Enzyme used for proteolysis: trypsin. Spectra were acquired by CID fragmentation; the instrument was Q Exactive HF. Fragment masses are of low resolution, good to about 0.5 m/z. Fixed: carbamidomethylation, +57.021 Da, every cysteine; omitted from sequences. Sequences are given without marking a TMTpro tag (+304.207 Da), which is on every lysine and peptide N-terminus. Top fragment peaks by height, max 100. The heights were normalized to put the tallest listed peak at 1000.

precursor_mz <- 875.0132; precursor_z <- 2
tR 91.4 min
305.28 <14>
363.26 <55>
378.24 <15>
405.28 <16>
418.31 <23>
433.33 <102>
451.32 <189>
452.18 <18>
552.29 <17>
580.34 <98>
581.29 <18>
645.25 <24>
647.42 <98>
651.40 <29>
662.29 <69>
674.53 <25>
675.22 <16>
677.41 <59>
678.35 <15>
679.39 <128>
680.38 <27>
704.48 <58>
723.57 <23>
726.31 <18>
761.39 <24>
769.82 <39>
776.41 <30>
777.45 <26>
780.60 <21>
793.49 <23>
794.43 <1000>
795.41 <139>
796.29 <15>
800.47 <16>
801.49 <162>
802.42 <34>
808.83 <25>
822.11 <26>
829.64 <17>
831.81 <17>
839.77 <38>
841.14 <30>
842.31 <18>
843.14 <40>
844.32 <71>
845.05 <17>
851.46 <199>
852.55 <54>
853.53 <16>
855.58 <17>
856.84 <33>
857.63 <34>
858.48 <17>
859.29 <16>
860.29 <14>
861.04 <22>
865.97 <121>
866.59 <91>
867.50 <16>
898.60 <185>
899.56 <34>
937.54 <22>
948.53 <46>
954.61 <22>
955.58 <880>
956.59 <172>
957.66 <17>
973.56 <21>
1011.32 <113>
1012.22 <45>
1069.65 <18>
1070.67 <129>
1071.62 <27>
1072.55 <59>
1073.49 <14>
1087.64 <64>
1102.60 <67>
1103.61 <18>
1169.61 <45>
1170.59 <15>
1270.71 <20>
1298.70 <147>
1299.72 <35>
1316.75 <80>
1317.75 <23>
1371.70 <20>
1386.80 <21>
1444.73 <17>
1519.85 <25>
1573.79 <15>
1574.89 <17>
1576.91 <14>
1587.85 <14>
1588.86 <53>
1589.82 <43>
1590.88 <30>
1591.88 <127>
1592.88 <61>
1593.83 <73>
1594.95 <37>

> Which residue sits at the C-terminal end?
Lysine (K)

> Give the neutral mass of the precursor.
1748.012 Da, i.e. (m/z − 1.00728) × 2.

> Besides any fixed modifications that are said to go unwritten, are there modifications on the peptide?
Nope.

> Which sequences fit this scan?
{"QFVDGPPGPVK": "99%"}

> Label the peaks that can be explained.
b1+ or y1-H2O+: 433.33
y1+: 451.32
y1+ iso1: 452.18
b2+: 580.34
b2+ iso1: 581.29
y3+: 647.42
a3+: 651.40
b3-NH3+: 662.29
b3+: 679.39
b3+ iso1: 680.38
y4+: 704.48
b4-H2O+: 776.41
b4+: 794.43
b4+ iso1: 795.41
y5+: 801.49
y5+ iso1: 802.42
b5+: 851.46
b5+ iso1: 852.55
parent-H2O++: 865.97
y6+: 898.60
y6+ iso1: 899.56
y7-H2O+: 937.54
b6+: 948.53
y7+: 955.58
y7+ iso1: 956.59
y8+: 1070.67
y8+ iso1: 1071.62
b8+: 1102.60
b8+ iso1: 1103.61
y9+: 1169.61
y9+ iso1: 1170.59
b10+: 1298.70
y10+: 1316.75
y10+ iso1: 1317.75

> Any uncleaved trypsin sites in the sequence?
No site was missed.